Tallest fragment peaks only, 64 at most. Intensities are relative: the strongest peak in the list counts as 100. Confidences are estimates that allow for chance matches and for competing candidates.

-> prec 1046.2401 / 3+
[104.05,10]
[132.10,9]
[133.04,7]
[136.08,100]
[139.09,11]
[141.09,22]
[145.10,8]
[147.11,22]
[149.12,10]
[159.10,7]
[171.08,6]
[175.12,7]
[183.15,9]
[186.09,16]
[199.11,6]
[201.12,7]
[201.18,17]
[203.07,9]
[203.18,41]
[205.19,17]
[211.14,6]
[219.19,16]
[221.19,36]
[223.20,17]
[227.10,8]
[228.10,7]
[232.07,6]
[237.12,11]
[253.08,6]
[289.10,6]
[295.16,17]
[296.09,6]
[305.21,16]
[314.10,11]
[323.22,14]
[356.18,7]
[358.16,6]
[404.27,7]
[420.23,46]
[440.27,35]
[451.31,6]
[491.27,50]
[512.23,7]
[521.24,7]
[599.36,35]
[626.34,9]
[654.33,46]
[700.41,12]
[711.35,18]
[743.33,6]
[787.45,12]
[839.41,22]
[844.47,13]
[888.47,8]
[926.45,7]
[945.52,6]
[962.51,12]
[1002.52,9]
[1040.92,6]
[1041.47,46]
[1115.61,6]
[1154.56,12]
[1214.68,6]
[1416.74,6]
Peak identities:
ion	m/z
y1	175.12
b6	962.51
y9	1002.52
y10	1115.61
y11	1214.68
ID: [iTRAQ8plex]-SNVEIDK[iTRAQ8plex]ENEGVVISEAELLGQR (prob. 60%)
Precursor neutral mass: 3135.698 Da

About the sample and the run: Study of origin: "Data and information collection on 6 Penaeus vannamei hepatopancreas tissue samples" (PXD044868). The sample is from Penaeus vannamei. Sample details: material: hepatopancreas; treatment: white spot syndrome virus infection; time: 12 h post infection. The protein sample was treated with trypsin for digestion. The spectra were recorded on Q Exactive HF.